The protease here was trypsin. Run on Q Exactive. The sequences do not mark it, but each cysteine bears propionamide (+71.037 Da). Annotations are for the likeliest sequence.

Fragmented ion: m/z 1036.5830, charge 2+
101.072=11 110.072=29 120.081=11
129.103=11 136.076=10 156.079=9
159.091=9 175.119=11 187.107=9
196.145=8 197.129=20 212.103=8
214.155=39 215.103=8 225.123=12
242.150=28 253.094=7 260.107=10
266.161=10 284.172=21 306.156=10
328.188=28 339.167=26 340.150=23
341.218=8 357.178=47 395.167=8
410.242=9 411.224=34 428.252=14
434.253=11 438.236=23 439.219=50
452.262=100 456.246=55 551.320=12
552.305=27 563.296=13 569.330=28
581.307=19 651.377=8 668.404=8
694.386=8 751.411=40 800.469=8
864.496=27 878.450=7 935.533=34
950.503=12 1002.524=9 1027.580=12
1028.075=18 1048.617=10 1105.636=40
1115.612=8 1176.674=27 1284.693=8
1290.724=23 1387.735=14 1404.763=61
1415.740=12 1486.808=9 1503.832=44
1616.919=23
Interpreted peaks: 284.172 (y2 +HK); 452.262 (y4 +PA); 581.307 (y5 +E); 694.386 (y6 +L); 751.411 (y7 +G); 864.496 (y8 +L); 935.533 (y9 +A); 1048.617 (y10 +L); 1105.636 (y11 +G); 1176.674 (y12 +A); 1290.724 (y13 +N); 1404.763 (y14 +N); 1503.832 (y15 +V); 1616.919 (y16 +L); 242.150 (b2 +QI); 357.178 (b3 +D); 456.246 (b4 +V); 569.330 (b5 +L); 668.404 (b6 +V); 129.103 (y1-H2O); 266.161 (y2-H2O); 434.253 (y4-H2O); 563.296 (y5-H2O); 1387.735 (y14-NH3); 1486.808 (y15-NH3); 225.123 (b2-NH3); 339.167 (b3-H2O); 340.150 (b3-NH3); 438.236 (b4-H2O); 439.219 (b4-NH3); 551.320 (b5-H2O); 552.305 (b5-NH3); 651.377 (b6-NH3); 950.503 (b9-NH3); 101.072 (a1); 214.155 (a2); 428.252 (a4); 1027.580 (precursor-H2O 2+); 1028.075 (precursor-NH3 2+); 187.107 (int(DV-CO)); 215.103 (int(DV)); 306.156 (int(PAH)); 328.188 (int(IDV)); 411.224 (int(LEPA)); 110.072 (immonium H)
Interpretation: QIDVLVNNAGLALGLEPAHK (confident, 99%)
Modified residues: none; Elemental formula: C92H154N26O28; Theoretical neutral mass: 2071.1426 Da; Cleavages seen: 16 of 19; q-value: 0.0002; Stretches of unproven order: Q1-I2, P17-A18, H19-K20